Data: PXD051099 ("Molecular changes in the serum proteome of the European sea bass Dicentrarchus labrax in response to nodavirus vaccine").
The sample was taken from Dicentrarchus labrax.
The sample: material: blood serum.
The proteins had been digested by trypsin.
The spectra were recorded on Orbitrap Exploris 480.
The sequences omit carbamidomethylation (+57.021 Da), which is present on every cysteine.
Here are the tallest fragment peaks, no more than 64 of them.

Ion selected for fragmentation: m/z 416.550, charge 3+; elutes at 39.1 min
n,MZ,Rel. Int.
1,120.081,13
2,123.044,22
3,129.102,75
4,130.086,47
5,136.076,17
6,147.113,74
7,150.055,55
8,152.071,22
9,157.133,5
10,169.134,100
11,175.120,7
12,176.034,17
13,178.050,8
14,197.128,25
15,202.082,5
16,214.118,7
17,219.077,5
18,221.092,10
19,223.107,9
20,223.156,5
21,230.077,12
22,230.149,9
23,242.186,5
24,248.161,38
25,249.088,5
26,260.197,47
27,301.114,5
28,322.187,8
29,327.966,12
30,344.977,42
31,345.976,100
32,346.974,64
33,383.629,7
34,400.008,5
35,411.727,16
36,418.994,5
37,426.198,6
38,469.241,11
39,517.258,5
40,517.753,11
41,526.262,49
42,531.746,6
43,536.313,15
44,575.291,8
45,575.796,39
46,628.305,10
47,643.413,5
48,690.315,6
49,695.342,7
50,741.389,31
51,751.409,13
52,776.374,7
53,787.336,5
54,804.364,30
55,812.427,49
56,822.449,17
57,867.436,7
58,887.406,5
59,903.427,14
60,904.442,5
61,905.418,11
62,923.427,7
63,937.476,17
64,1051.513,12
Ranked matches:
  PVNDAFRAETK [0.99]
Mods: none
Theoretical neutral mass: 1246.6306 Da
Matched intensity: 44%
Backbone bonds with an ion: 7 of 10
Source protein: Serpin peptidase inhibitor, clade D (heparin cofactor), member 1 (serpind1, A0A8C4F9N2)
Location: 236-246
Protein's organism: Dicentrarchus labrax
Termini: one end was not made by the enzyme
Annotated peaks: {"imm F": 120.081, "y1-18": 129.102, "y1-17": 130.086, "y1": 147.113, "a2": 169.134, "b2": 197.128, "y2-18": 230.149, "y2": 248.161, "internal NDA": 301.114, "y7^2": 411.727, "b4": 426.198, "y8^2": 469.241, "y9-18^2": 517.258, "y9-17^2": 517.753, "y9^2": 526.262, "y10^2": 575.796, "y6": 751.409, "y7": 822.449, "y8": 937.476, "y9": 1051.513}